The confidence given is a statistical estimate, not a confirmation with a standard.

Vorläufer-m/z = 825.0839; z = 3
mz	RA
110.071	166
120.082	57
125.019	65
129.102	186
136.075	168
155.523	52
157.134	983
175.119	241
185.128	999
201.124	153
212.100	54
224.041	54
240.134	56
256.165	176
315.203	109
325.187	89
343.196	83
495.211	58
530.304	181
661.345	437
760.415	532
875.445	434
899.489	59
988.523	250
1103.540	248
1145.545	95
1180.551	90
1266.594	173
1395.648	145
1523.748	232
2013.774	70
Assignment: LAASLEEHVKEYDIDVMNLQR (very strong, 99%)
Modifications: none
Molecular formula: C107H173N29O36S
Calculated monoisotopic mass: 2472.2319 Da
Backbone bonds with an ion: 12 of 20
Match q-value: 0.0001
Measured neutral mass: 2472.230 Da
Fragment ions:
175.12,y1
530.30,y4
661.35,y5
760.42,y6
875.45,y7
988.52,y8
1103.54,y9
1395.65,y11
1523.75,y12
185.13,b2
256.17,b3
343.20,b4
325.19,b4-H2O
157.13,a2
315.20,a4
201.12,internal SL
110.07,immonium H
136.08,immonium Y

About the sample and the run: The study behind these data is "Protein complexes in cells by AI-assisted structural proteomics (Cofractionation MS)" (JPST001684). The biological source of the sample is Bacillus subtilis subsp. subtilis str. 168. Sample conditions: strain: 168. The digest was prepared with trypsin. Instrument used: Q Exactive.